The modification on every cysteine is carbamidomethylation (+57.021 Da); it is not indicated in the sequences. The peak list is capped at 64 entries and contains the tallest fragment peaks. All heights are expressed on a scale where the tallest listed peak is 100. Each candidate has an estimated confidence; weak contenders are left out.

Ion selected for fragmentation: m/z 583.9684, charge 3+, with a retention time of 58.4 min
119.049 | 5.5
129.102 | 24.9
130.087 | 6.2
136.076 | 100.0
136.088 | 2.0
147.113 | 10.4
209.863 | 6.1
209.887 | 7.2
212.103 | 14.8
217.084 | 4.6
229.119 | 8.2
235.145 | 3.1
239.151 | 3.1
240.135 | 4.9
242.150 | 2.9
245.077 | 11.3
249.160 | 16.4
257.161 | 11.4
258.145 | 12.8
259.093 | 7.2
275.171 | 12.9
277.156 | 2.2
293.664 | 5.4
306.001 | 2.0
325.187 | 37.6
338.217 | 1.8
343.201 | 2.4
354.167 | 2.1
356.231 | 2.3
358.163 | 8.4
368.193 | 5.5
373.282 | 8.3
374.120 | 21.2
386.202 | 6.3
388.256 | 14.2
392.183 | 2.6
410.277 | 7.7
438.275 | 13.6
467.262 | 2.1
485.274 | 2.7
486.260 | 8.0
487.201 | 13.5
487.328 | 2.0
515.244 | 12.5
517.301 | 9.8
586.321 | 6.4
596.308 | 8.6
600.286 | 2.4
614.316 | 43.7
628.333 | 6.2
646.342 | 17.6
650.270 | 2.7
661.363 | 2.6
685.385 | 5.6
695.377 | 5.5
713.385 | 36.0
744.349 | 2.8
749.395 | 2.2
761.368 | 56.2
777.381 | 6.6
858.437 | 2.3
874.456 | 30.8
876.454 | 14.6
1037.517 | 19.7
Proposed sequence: GAKEEVVYLDEELQK - very high, 99%
Mods: none
Calculated mass: 1748.8832 Da
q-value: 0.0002
Protein match: D-alanine--D-alanine ligase (ddl, Q18BS9)
Observed mass: 1748.883 Da
Identified fragments:
  136.08 immonium Y
  761.37 y6
  614.32 b6
  713.39 b7
  874.46 y7
  129.10 y1-H2O
  374.12 internal-DEE
  1037.52 y8
  646.34 y5
  249.16 internal-YL-CO
  876.45 b8
  388.26 y3
  487.20 internal-LDEE
  275.17 y2
  258.15 y2-NH3
  515.24 b5
  257.16 b3
  245.08 internal-DE
  147.11 y1
  517.30 y4
  596.31 b6-H2O
  358.16 internal-EEV
  229.12 internal-EV
  486.26 b9-H2O++
  259.09 internal-EE
  586.32 a6
  386.20 b4
  628.33 y5-H2O
  130.09 y1-NH3
  685.39 a7
  368.19 b4-H2O
  695.38 b7-H2O
  240.14 b3-NH3
  217.08 internal-DE-CO
  239.15 b3-H2O
  242.15 internal-LQ
  744.35 y6-NH3
  392.18 internal-YLD
  858.44 b8-H2O
  277.16 internal-YL

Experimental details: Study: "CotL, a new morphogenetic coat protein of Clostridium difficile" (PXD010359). The sample material stems from Clostridioides difficile 630. The sample: strain: 630; material: spores; extract: total spore proteins, urea 8 M. Digest: trypsin. Fragmentation: HCD; instrument: Q Exactive HF.